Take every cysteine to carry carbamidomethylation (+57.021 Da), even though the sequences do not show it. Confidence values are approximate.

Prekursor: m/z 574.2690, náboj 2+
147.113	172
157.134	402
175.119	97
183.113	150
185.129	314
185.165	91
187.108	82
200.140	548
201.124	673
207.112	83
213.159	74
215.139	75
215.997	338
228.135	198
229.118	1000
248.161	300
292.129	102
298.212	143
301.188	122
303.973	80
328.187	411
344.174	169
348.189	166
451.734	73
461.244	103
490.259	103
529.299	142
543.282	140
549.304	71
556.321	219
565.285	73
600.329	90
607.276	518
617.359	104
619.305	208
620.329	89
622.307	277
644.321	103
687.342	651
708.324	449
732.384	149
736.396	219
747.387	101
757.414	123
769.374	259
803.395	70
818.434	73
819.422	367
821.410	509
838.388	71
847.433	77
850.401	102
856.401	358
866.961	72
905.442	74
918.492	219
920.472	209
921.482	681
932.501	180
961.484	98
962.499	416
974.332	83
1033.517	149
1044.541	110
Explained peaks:
y1 +K 147.113
y2 +T 248.161
y5 +TTD 565.285
y6 +G 622.307
y7 +F 769.374
y8 +S 856.401
b3 +SGF 292.129
y8-H2O 838.388
Top candidate: SGFSFGTTDTK, probability 90%
Calculated mass: 1146.5193 Da | Precursor mass error: +3.6 ppm | Bonds covered: 6 of 10 | From protein: Nuclear pore complex protein Nup153 (NUP153, A0A3Q1MAS6) | Position in protein: 1050-1060 | Precursor neutral mass: 1146.523 Da
Probably mixed in: DLVLTPEM(ox)SK, 2+, precursor 574.80. Ions: b2 229.118, b3 328.187, y5 607.276, y6 708.324, y7 821.410, y8 920.472

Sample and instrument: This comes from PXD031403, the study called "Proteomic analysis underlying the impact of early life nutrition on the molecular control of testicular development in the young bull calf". The specimen is from Bos taurus. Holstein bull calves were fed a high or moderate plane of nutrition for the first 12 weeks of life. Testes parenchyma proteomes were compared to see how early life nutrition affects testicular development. Experimental condition: material: testes parenchyma. The peptides come from proteins digested with trypsin. Spectra from Q Exactive, fragmentation method HCD.